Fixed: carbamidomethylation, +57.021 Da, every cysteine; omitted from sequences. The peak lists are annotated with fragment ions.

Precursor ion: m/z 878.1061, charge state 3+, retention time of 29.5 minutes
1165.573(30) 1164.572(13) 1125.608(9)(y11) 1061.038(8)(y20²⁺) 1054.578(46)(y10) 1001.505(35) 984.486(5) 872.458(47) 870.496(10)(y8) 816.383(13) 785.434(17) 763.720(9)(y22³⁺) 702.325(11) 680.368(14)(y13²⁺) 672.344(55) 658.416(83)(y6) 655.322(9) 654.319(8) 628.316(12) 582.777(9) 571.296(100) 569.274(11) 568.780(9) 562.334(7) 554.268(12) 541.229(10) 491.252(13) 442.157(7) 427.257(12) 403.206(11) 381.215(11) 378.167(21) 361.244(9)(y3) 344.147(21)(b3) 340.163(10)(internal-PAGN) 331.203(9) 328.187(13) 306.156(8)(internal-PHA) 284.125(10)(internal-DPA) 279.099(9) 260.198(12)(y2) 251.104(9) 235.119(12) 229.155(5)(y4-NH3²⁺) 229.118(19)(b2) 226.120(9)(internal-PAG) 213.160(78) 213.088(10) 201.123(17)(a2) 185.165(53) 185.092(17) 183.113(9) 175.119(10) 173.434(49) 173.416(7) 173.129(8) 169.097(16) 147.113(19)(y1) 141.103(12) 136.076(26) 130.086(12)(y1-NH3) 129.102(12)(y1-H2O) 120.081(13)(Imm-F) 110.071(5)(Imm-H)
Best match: LDDPAGNSFIENPHAPSPDPSLTIK
Confidence: 0.90
Modified residues: none; Chemical formula: C116H178N30O40; Theoretical neutral mass: 2631.2817 Da; Error: +5.6 ppm; Cleavages seen: 11 of 24; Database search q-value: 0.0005; Measured neutral mass: 2631.296 Da; Termini: one end was not made by the enzyme

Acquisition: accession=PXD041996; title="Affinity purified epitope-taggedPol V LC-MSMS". Source species: Arabidopsis thaliana. Sample conditions: strain: T87 cell line; material: cultured cells; genotype: stably expressing 3xFLAG-10xHis-NRPE1 and GFP; extract: anti-FLAG affinity purified Pol V complex; medium: JPL3 medium. Proteolytic enzyme: trypsin. Spectra were recorded on Q Exactive using HCD fragmentation.